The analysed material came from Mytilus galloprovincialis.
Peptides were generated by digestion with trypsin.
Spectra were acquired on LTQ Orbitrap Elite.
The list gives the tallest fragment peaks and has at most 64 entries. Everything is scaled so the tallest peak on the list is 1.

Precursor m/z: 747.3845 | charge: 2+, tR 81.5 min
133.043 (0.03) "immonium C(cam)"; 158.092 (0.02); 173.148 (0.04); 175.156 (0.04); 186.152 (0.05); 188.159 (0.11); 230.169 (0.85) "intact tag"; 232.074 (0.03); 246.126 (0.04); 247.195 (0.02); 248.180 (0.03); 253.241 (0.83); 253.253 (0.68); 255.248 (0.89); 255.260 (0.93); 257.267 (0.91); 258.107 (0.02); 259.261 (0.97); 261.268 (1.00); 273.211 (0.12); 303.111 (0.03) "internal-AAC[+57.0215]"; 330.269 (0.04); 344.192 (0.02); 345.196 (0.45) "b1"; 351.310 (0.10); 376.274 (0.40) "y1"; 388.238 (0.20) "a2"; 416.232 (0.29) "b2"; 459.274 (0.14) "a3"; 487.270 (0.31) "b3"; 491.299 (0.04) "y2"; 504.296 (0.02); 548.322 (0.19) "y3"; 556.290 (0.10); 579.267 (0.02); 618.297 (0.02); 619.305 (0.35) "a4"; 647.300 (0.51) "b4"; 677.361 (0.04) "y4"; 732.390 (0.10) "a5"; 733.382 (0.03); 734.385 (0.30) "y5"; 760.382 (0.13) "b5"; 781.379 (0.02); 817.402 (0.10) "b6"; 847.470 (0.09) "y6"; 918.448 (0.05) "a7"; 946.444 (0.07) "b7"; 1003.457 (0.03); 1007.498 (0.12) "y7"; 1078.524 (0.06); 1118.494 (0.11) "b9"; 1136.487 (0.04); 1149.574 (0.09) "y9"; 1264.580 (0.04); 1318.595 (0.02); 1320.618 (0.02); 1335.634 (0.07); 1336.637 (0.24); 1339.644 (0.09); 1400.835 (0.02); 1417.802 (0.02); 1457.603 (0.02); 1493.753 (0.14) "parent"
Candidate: [+229.1629]-DAAC[+57.0215]IGEGDK[+229.1629]
Conf.: 0.99
PTMs: a TMT 6/10/11-plex tag on the N-terminus, carbamidomethylation on C4 and a TMT 6/10/11-plex tag on K10
Elemental formula: C56[13C]8H106N14[15N]2O22S
Calculated monoisotopic mass: 1492.7597 Da
Cleavages seen: 9 of 9
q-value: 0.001
Protein match: Large ribosomal subunit protein mL51 (MGAL_10B061074, A0A8B6FV54)
Measured neutral mass: 1492.754 Da